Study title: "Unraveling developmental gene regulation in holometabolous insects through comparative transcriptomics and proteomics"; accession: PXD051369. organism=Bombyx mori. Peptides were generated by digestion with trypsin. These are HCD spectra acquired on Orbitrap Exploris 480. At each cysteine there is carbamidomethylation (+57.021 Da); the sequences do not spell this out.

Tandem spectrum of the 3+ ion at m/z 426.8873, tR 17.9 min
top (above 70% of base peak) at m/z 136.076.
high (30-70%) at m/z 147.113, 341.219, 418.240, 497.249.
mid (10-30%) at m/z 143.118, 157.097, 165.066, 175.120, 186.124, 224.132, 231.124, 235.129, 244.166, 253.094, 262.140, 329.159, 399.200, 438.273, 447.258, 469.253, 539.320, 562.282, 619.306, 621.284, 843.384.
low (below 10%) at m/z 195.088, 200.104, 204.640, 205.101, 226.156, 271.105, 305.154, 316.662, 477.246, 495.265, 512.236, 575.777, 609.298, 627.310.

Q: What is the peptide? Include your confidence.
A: KHGLSEEVHDK
Confidence in the match: confident

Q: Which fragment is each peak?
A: 147.11 = y1; 200.10 = y3++; 262.14 = y2; 305.15 = y5-H2O++; 399.20 = y3; 575.78 = y10++; 609.30 = y5-H2O; 627.31 = y5; 843.38 = y7

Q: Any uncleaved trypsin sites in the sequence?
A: 1 altogether: after K1.

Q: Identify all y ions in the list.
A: y1, y2, y3, y5, y7 and y10.

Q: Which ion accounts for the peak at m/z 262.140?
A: mz=262.140; ion=y2; description=the last 2 residues (DK), charge 1+